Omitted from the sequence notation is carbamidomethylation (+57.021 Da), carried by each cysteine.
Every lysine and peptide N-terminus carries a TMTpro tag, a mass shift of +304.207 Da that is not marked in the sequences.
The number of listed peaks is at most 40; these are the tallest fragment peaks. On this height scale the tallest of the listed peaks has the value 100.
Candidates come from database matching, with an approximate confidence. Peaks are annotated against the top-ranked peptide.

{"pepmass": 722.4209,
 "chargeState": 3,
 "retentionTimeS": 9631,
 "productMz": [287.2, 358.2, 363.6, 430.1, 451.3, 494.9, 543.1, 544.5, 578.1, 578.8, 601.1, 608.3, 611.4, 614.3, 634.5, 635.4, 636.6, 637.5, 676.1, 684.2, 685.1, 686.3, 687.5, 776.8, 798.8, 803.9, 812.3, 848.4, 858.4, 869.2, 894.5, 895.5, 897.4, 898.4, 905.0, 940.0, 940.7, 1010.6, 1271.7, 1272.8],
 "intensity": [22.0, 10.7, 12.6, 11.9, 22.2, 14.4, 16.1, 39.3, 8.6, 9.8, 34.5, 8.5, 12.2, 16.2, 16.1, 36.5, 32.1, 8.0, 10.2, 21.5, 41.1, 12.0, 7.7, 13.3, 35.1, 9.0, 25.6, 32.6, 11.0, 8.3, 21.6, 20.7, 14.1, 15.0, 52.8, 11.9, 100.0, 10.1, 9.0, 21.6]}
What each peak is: 287.2 y4, 358.2 y5 +A, 894.5 y10, 494.9 b6^2+, 544.5 b7^2+ +V, 601.1 b8^2+ +L, 1271.7 b9 +A, 685.1 b10^2+ +P, 798.8 b12^2+ +QV, 848.4 b13^2+ +V, 905.0 b14^2+ +L, 940.0 b15^2+ +A, 676.1 b10-H2O^2+
Putative peptide: LLAEQEVLAPQVVLAPGGG
ID confidence: 60%

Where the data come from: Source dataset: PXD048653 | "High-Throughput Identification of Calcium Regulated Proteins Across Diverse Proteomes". Sample species: Homo sapiens. Proteome integral solubility alteration (PISA) thermal stability assays were used to find proteins whose thermostability changes with calcium, across human cell lysate, yeast lysate and mouse mitochondria. In these runs, HEK293T lysates treated with EGTA, calcium, magnesium or calcium plus magnesium were heated over a 42-62 °C gradient, and the soluble fractions were TMTpro-multiplexed and fractionated. Experimental condition: strain: HEK293T; material: cell lysate, soluble fraction after heating; treatment: thermal gradient 42-62 °C (PISA); fraction: 3. Proteolytic enzyme: trypsin. Precursors were fragmented using CID; instrument: Orbitrap Eclipse. Low-resolution MS/MS; allow 0.5 m/z on fragment masses.